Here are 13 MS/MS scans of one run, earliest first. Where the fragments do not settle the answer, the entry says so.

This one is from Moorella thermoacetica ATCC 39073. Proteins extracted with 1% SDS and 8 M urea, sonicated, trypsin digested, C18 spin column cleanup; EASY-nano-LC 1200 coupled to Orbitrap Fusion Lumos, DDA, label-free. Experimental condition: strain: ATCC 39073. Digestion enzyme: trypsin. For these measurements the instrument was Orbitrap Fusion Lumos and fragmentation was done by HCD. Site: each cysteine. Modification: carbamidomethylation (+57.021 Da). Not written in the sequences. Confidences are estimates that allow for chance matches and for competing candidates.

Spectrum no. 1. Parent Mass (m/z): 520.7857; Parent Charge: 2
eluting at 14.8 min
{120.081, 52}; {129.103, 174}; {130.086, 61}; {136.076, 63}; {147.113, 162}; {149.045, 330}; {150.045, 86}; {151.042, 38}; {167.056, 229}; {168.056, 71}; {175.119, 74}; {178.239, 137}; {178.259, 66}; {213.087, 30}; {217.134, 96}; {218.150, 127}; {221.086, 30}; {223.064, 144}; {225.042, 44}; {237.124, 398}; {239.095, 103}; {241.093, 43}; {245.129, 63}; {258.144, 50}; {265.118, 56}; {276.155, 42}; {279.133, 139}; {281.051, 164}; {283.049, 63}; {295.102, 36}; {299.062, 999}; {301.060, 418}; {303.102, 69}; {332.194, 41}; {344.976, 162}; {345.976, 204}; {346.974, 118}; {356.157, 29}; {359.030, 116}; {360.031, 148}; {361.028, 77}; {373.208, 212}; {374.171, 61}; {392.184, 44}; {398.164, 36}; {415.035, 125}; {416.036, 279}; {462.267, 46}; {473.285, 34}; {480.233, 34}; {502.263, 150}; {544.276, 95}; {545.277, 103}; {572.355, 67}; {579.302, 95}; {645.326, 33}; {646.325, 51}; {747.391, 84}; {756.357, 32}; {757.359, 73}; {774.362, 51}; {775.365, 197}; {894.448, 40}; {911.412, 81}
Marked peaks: 147.113 (y1+) | 462.267 (y4+) | 480.233 (b4+) | 579.302 (b5+) | 747.391 (b7+) | 129.103 (y1-H2O+) | 130.086 (y1-NH3+) | 276.155 (b2-H2O+) | 120.081 (F immonium)
Match: RHDAVPAFK 90%
Further peaks fit a co-eluting peptide: TYETPDGQK (2+, m/z 519.74): 265.118 (b2+) | 332.194 (y3+) | 544.276 (y5+) | 645.326 (y6+) | 774.362 (y7+)

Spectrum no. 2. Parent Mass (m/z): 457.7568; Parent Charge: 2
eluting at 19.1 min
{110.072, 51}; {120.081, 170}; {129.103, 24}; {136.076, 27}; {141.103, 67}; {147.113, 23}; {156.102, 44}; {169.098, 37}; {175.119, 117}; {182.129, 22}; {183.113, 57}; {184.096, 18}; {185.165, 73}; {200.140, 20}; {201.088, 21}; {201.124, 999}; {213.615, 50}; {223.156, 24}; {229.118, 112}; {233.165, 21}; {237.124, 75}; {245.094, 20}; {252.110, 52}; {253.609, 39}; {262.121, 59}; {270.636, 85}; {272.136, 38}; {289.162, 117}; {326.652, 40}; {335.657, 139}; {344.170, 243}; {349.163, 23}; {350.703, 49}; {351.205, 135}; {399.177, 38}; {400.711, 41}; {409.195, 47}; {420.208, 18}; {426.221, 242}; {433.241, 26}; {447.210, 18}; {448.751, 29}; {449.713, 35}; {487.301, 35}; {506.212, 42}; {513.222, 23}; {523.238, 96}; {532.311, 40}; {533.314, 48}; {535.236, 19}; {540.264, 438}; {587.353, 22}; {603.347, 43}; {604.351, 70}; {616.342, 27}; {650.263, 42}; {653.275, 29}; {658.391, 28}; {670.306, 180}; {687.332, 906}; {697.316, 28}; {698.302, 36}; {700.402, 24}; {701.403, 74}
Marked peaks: 175.119 (y1+) | 487.301 (y4+) | 616.342 (y5+) | 200.140 (a2+) | 448.751 (parent-H2O++)
Match: NIAELQAR 60%

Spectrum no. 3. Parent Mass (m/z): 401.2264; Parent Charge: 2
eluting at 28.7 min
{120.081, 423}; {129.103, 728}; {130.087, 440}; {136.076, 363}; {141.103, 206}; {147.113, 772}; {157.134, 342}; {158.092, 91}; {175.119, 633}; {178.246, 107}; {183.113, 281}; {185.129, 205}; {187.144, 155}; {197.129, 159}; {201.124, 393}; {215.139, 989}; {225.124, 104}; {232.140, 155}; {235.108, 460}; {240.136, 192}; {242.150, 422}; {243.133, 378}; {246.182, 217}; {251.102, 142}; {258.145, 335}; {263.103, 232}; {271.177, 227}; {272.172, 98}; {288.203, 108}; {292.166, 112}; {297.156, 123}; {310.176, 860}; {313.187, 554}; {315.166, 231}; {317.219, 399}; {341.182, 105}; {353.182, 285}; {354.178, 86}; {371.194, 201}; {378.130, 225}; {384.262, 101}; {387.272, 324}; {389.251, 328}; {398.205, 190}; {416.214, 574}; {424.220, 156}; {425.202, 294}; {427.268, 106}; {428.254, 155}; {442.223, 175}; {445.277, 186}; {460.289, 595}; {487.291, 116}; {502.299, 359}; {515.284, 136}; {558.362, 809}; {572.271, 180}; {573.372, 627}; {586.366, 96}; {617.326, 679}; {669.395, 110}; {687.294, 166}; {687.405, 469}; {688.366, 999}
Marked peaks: 175.119 (y1+) | 288.203 (y2+) | 387.272 (y3+) | 502.299 (y4+) | 617.326 (y5+) | 688.366 (y6+) | 185.129 (b2+) | 158.092 (y1-NH3+) | 271.177 (y2-NH3+) | 157.134 (a2+)
Match: IADDVLR 99%

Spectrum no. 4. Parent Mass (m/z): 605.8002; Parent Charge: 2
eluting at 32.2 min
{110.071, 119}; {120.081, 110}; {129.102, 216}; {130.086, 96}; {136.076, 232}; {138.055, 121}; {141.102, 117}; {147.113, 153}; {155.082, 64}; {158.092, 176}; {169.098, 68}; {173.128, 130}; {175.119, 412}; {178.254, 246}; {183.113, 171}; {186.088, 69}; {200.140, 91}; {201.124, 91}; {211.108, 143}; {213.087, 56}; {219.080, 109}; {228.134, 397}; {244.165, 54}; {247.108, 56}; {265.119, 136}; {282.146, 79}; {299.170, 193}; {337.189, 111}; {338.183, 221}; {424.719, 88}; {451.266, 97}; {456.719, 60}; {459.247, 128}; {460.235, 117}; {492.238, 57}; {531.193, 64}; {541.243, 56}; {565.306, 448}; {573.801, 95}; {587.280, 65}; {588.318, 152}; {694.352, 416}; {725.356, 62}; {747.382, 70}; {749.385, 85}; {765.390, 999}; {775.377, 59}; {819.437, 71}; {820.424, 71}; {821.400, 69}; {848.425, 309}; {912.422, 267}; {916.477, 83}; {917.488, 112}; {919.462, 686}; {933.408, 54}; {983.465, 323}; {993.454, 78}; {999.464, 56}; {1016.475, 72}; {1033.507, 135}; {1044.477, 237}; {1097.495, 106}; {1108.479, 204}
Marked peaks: 175.119 (y1+) | 338.183 (y2+) | 451.266 (y3+) | 565.306 (y4+) | 694.352 (y5+) | 765.390 (y6+) | 912.422 (y7+) | 456.719 (y7++) | 983.465 (y8+) | 492.238 (y8++) | 1097.495 (y9+) | 228.134 (b2+) | 299.170 (b3+) | 158.092 (y1-NH3+) | 747.382 (y6-H2O+) | 848.425 (y7-CH4SO+) | 424.719 (y7-CH4SO++) | 919.462 (y8-CH4SO+) | 460.235 (y8-CH4SO++) | 1033.507 (y9-CH4SO+) | 211.108 (b2-NH3+) | 282.146 (b3-NH3+) | 200.140 (a2+) | 573.801 (parent-CH4SO++) | 186.088 (internal NA) | 219.080 (internal AM(ox)) | 136.076 (Y immonium)
Match: LNAM(ox)AENIYR 99%

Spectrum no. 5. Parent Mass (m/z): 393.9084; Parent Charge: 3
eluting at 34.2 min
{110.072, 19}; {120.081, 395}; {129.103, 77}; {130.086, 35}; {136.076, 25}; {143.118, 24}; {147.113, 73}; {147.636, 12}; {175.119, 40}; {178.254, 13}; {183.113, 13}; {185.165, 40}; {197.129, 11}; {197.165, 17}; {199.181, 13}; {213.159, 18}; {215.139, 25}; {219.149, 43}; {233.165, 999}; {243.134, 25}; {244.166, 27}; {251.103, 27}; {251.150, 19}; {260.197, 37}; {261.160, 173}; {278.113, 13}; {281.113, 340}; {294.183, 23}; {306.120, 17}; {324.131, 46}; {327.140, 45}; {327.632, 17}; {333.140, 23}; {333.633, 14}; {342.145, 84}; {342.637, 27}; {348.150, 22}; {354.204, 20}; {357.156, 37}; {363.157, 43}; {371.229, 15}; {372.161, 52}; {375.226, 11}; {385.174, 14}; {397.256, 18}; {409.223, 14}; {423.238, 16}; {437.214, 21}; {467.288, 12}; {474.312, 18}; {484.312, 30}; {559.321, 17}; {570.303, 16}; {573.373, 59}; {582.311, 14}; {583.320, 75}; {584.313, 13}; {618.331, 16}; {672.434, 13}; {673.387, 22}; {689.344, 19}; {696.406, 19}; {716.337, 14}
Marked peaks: 147.113 (y1+) | 260.197 (y2+) | 397.256 (y3+) | 583.320 (y5+) | 696.406 (y6+) | 371.229 (b3+) | 484.312 (b4+) | 129.103 (y1-H2O+) | 130.086 (y1-NH3+) | 354.204 (b3-NH3+) | 467.288 (b4-NH3+) | 110.072 (H immonium)
Match: KLELLGEHLK 90%

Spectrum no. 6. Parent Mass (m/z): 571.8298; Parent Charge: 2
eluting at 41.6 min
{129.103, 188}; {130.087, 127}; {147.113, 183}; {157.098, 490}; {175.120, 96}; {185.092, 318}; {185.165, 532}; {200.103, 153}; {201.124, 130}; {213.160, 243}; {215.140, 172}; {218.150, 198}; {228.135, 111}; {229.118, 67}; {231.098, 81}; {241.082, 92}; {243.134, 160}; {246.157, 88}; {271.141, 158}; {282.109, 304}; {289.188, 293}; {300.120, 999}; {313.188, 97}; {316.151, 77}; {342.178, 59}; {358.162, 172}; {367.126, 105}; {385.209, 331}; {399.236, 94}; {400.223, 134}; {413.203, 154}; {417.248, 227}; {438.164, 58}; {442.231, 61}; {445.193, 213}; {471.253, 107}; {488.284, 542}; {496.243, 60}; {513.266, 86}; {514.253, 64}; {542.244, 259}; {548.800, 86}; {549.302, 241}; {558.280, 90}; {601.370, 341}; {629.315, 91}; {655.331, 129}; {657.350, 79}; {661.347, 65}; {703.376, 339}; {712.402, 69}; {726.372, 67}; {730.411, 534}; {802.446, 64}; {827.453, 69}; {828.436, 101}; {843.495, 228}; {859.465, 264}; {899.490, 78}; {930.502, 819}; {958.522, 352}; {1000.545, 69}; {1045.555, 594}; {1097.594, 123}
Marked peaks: 175.120 (y1+) | 246.157 (y2+) | 488.284 (y4+) | 703.376 (y6+) | 802.446 (y7+) | 859.465 (y8+) | 930.502 (y9+) | 213.160 (b2+) | 471.253 (y4-NH3+) | 185.165 (a2+) | 228.135 (internal VAG)
Match: LVAGVTNLEAR 99%

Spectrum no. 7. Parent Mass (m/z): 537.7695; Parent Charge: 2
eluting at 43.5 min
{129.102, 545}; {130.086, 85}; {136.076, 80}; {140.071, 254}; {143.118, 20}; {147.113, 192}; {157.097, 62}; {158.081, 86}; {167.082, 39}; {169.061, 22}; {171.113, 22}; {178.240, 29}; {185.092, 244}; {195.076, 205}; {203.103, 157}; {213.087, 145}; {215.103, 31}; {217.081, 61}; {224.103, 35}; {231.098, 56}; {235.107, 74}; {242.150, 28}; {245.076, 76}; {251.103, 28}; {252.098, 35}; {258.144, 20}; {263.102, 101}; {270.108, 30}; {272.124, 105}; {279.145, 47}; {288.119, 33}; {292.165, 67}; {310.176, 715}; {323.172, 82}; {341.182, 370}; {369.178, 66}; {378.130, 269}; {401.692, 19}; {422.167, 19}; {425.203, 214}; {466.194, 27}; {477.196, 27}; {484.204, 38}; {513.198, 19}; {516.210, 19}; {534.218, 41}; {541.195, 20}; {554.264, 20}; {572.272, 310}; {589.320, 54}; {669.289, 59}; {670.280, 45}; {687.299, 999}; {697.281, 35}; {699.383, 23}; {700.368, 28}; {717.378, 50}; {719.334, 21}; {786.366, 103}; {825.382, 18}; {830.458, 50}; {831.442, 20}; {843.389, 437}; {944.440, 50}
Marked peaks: 147.113 (y1+) | 589.320 (y5+) | 717.378 (y6+) | 830.458 (y7+) | 245.076 (b2+) | 129.102 (y1-H2O+) | 130.086 (y1-NH3+) | 258.144 (y2-H2O+) | 217.081 (a2+)
Match: DELQAELEK 90%
Further peaks fit a co-eluting peptide: ETGVDFDYK (2+, m/z 537.24): 231.098 (b2+) | 288.119 (b3+) | 310.176 (y2+) | 425.203 (y3+) | 572.272 (y4+) | 687.299 (y5+) | 786.366 (y6+) | 843.389 (y7+) | 944.440 (y8+)

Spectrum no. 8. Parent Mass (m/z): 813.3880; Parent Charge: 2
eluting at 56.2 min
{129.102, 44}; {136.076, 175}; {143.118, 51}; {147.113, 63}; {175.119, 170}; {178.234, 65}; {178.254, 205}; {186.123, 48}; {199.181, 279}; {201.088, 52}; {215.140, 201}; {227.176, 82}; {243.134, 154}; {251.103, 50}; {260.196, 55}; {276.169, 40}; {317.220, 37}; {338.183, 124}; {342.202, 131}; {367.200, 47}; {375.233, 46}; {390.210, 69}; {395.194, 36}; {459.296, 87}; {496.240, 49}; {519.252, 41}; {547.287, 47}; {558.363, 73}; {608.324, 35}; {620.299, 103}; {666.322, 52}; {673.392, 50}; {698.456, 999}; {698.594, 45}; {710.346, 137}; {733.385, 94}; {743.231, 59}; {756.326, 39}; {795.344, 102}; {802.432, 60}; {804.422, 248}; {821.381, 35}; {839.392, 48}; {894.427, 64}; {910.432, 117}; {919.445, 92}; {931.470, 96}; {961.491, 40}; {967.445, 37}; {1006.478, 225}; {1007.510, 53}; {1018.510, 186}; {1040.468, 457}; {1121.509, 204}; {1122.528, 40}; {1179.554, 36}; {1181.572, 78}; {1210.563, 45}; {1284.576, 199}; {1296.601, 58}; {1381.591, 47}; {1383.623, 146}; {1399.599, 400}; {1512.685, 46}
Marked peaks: 175.119 (y1+) | 276.169 (y2+) | 390.210 (y3+) | 519.252 (y4+) | 733.385 (y6+) | 804.422 (y7+) | 919.445 (y8+) | 1121.509 (y10+) | 1284.576 (y11+) | 1399.599 (y12+) | 1512.685 (y13+) | 227.176 (b2+) | 342.202 (b3+) | 620.299 (b5+) | 1006.478 (b9+) | 1381.591 (y12-H2O+) | 199.181 (a2+) | 136.076 (Y immonium)
Match: IIDYDSDALTENTR 99%
Further peaks fit a co-eluting peptide: LESDYSEEDVAQLK (2+, m/z 813.38): 147.113 (y1+) | 243.134 (b2+) | 260.196 (y2+) | 459.296 (y4+) | 558.363 (y5+) | 673.392 (y6+) | 802.432 (y7+) | 931.470 (y8+) | 1018.510 (y9+) | 1181.572 (y10+) | 1296.601 (y11+) | 1383.623 (y12+)

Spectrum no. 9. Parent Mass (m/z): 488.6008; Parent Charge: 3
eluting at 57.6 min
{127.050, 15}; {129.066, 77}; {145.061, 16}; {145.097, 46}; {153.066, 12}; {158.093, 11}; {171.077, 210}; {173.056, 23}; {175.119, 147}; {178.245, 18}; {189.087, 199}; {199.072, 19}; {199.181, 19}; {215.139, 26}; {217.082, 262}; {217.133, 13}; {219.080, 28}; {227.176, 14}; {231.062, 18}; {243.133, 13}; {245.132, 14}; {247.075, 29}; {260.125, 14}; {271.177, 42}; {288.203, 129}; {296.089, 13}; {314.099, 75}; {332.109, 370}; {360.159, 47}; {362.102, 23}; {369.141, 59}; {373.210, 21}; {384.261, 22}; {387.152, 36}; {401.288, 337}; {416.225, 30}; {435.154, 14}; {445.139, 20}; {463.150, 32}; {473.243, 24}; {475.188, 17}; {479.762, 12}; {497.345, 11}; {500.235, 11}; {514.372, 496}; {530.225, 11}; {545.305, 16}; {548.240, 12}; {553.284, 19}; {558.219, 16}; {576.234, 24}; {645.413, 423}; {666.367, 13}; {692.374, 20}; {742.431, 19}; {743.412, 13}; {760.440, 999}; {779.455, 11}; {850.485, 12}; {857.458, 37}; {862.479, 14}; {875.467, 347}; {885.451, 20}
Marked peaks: 175.119 (y1+) | 416.225 (y4+) | 553.284 (y5+) | 666.367 (y6+) | 779.455 (y7+) | 850.485 (y8+) | 243.133 (b2+) | 158.093 (y1-NH3+) | 215.139 (a2+)
Match: LEEELALLHPSGR 90%
Further peaks fit a co-eluting peptide: TDDMLIIR (2+, m/z 488.76): 217.082 (b2+) | 288.203 (y2+) | 332.109 (b3+) | 401.288 (y3+) | 463.150 (b4+) | 514.372 (y4+) | 576.234 (b5+) | 645.413 (y5+) | 760.440 (y6+) | 875.467 (y7+)

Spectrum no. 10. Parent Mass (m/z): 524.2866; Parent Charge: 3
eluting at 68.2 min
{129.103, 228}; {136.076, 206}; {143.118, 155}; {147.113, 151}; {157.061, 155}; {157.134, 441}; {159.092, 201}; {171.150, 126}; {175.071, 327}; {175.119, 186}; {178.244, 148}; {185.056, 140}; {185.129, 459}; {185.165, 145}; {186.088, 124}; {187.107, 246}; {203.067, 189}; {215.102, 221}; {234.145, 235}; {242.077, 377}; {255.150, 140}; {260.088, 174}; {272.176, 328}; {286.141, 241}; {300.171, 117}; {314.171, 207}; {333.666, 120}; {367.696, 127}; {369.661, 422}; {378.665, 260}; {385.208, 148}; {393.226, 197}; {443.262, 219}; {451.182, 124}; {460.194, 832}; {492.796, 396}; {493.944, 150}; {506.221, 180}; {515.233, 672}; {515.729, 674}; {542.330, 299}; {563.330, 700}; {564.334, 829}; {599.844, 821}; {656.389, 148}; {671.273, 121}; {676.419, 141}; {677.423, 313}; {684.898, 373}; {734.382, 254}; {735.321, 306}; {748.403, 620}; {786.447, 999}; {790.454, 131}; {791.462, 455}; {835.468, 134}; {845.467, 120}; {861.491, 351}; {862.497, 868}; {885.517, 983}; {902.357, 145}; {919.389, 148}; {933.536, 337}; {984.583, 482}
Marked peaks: 147.113 (y1+) | 234.145 (y2+) | 786.447 (y7+) | 885.517 (y8+) | 443.262 (y8++) | 984.583 (y9+) | 492.796 (y9++) | 542.330 (y10++) | 599.844 (y11++) | 656.389 (y12++) | 684.898 (y13++) | 203.067 (b2+) | 260.088 (b3+) | 129.103 (y1-H2O+) | 185.056 (b2-H2O+) | 242.077 (b3-H2O+) | 175.071 (a2+) | 286.141 (internal GLD) | 314.171 (internal DVV) | 385.208 (internal GLDV)
Match: DSGLDVVVGLRPESK 99%
Further peaks fit a co-eluting peptide: LAANLGIAFR (2+, m/z 523.31): 175.119 (y1+) | 185.129 (b2+) | 393.226 (y3+) | 563.330 (y5+) | 676.419 (y6+) | 790.454 (y7+) | 861.491 (y8+)

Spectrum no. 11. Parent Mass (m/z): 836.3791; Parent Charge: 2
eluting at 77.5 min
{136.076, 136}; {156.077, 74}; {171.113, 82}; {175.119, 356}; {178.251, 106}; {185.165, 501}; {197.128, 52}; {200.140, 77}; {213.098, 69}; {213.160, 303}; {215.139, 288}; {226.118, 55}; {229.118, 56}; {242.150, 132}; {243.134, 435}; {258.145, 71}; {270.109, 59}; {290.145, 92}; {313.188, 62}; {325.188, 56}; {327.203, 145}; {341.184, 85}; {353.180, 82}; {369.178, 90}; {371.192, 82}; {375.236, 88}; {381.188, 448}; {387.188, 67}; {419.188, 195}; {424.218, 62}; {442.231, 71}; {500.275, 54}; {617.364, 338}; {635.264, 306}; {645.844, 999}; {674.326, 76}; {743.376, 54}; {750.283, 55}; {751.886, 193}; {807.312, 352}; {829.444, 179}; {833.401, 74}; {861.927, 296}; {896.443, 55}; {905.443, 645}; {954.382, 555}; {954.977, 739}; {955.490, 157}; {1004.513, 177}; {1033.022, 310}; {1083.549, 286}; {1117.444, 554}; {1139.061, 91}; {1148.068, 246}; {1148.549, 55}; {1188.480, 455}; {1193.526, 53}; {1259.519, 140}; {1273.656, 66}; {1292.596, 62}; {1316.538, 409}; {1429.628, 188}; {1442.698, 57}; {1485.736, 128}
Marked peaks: 175.119 (y1+) | 290.145 (y2+) | 419.188 (y3+) | 635.264 (y5+) | 807.312 (y7+) | 954.382 (y8+) | 1117.444 (y9+) | 1188.480 (y10+) | 1259.519 (y11+) | 1316.538 (y12+) | 1429.628 (y13+) | 243.134 (b2+) | 215.139 (a2+) | 242.150 (internal LGA) | 313.188 (internal LGAA) | 371.192 (internal ELGA) | 136.076 (Y immonium)
Match: IELGAAYFGDTDEDR 99%
Further peaks fit a co-eluting peptide: LVETGVVSGYPDGTFRPDLEVTR (3+, m/z 836.43): 213.160 (b2+) | 375.236 (y3+) | 500.275 (b5+) | 617.364 (y5+) | 829.444 (y7+)

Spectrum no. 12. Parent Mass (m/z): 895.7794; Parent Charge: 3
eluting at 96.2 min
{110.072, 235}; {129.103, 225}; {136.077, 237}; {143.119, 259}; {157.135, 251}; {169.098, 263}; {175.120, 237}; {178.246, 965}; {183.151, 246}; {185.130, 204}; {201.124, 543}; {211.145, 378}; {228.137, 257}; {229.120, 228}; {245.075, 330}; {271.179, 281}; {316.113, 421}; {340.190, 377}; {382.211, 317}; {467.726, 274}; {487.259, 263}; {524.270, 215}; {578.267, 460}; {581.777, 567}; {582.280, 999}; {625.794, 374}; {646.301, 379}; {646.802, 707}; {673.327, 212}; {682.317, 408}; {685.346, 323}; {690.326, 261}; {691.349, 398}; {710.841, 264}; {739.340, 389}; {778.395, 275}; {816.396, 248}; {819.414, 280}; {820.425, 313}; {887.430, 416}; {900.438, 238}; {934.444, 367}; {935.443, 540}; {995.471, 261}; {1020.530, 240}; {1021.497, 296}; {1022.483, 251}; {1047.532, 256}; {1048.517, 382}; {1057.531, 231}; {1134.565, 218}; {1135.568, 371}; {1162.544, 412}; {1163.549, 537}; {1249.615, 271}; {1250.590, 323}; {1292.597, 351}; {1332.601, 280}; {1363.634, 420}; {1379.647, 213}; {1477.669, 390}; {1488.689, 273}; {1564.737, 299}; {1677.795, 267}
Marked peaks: 685.346 (y6+) | 816.396 (y7+) | 887.430 (y8+) | 1057.531 (y10+) | 1332.601 (y12+) | 1488.689 (y14+) | 900.438 (y17++) | 185.130 (b2+) | 129.103 (y1-H2O+) | 578.267 (y11-NH3++) | 1134.565 (y21-H2O++) | 382.211 (b5-H2O+) | 157.135 (a2+) | 110.072 (H immonium)
Match: LAGGTPLEFPTIGVCDGLAMNHVGMK 90%

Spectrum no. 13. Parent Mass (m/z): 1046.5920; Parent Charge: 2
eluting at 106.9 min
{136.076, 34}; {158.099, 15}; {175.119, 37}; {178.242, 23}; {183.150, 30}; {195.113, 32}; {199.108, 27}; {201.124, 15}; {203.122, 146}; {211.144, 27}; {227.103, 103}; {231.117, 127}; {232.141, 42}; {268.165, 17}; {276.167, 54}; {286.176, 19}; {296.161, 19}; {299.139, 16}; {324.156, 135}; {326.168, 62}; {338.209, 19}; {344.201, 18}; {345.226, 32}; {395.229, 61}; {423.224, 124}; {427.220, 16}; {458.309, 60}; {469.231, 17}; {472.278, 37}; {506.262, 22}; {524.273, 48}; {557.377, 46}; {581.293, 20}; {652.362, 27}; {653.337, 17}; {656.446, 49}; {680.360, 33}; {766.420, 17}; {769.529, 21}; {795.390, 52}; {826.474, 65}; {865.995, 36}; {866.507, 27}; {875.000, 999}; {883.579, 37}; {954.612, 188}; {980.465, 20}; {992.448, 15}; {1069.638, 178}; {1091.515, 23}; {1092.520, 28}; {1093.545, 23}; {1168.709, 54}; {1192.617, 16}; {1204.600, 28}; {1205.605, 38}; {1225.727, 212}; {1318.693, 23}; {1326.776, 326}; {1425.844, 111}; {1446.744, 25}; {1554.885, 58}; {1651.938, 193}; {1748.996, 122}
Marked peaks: 175.119 (y1+) | 232.141 (y2+) | 345.226 (y3+) | 458.309 (y4+) | 557.377 (y5+) | 656.446 (y6+) | 769.529 (y7+) | 883.579 (y8+) | 954.612 (y9+) | 1069.638 (y10+) | 1168.709 (y11+) | 1225.727 (y12+) | 1326.776 (y13+) | 1425.844 (y14+) | 1554.885 (y15+) | 1651.938 (y16+) | 826.474 (y16++) | 1748.996 (y17+) | 875.000 (y17++) | 231.117 (b2+) | 344.201 (b3+) | 766.420 (b7+) | 865.995 (y17-H2O++) | 203.122 (a2+) | 183.150 (internal LP-CO) | 195.113 (internal PP) | 199.108 (internal PE-CO) | 201.124 (internal VT) | 211.144 (internal LP) | 227.103 (internal PE) | 324.156 (internal PPE) | 423.224 (internal PPEV) | 427.220 (internal PEVT) | 524.273 (internal PPEVT) | 581.293 (internal PPEVTG)
Match: MVLPPEVTGVDANIVVLLGR 99%